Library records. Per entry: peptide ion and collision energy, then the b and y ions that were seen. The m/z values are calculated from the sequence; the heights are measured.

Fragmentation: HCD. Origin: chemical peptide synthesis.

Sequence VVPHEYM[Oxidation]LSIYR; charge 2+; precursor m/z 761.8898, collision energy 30
175.1190, 5 <y1>
199.1441, 4 <b2>
451.2664, 1 <y3>
538.2984, 2 <y4>
614.2950, 39 <y9^2+>
651.3824, 2 <y5>
662.8214, 100 <y10^2+>
712.3556, 2 <y11^2+>
798.4178, 2 <y6>
961.4811, 13 <y7>
1090.5238, 24 <y8>
1227.5826, 6 <y9>
1324.6354, 9 <y10>

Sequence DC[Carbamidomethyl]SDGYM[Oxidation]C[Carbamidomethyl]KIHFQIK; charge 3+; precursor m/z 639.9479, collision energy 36
147.1128, 100 <y1>
260.1969, 51 <y2>
276.0649, 58 <b2>
388.2554, 20 <y3>
535.3239, 38 <y4>
537.2999, 24 <y8^2+>
672.3828, 51 <y5>
720.8600, 17 <y11^2+>
785.4669, 24 <y6>
821.8895, 16 <y13^2+>
913.5618, 17 <y7>
1073.5924, 27 <y8>

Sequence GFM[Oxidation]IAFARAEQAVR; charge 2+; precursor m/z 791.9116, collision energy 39
175.1190, 100 <y1>
205.0972, 58 <b2>
274.1874, 7 <y2>
345.2245, 8 <y3>
352.1326, 22 <b3>
415.2356, 6 <y7^2+>
450.7541, 5 <y8^2+>
465.2166, 2 <b4>
473.2831, 32 <y4>
524.2883, 7 <y9^2+>
536.2537, 2 <b5>
559.8069, 10 <y10^2+>
602.3256, 9 <y5>
616.3489, 16 <y11^2+>
673.3628, 25 <y6>
829.4639, 2 <y7>
900.5010, 2 <y8>
1047.5695, 6 <y9>
1118.6066, 3 <y10>
1231.6906, 1 <y11>
1309.6357, 1 <b12>